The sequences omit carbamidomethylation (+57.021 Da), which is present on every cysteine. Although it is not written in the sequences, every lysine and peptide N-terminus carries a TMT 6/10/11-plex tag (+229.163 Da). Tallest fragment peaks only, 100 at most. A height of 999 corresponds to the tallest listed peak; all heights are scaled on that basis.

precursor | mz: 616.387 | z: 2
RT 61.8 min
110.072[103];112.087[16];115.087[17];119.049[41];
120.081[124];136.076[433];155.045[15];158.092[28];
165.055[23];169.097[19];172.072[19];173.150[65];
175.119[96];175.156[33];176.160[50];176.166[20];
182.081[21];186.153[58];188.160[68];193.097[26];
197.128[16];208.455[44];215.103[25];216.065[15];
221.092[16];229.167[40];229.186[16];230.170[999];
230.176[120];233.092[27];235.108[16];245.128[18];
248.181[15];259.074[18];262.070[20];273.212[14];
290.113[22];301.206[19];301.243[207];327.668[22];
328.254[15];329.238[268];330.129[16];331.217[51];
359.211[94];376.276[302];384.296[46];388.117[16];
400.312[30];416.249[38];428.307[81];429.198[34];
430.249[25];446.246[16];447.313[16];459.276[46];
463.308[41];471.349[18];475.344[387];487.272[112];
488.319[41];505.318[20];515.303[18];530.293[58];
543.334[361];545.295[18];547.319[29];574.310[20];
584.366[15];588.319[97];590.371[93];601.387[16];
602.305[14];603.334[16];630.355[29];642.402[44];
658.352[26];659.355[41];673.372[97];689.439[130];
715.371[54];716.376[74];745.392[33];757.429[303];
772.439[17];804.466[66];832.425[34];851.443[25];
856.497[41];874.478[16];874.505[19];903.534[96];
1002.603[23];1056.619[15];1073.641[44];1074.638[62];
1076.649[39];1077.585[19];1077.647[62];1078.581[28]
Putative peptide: VVDVDVK, 99%
Calculated mass: 1230.7589 Da; Cleavages seen: 6 of 6; Taxon: Homo sapiens; Measured neutral mass: 1230.759 Da; Order taken from the database: none
Identified fragments: y1 at 376.276; y2 at 475.344; y3 at 590.371; y4 at 689.439; y5 at 804.466; y6 at 903.534; b1 at 329.238; b2 at 428.307; b3 at 543.334; b4 at 642.402; b5 at 757.429; b6 at 856.497; a1 at 301.243; a2 at 400.312; int(DVD) at 330.129; int(VDVD) at 429.198; tag ion at 230.170

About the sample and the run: Taxon: Homo sapiens. Experimental condition: run type: fraction series; material: cells; fraction: 3. The peptides result from digestion with trypsin. Mass spectrometer: Q Exactive HF. Fragmentation method: HCD.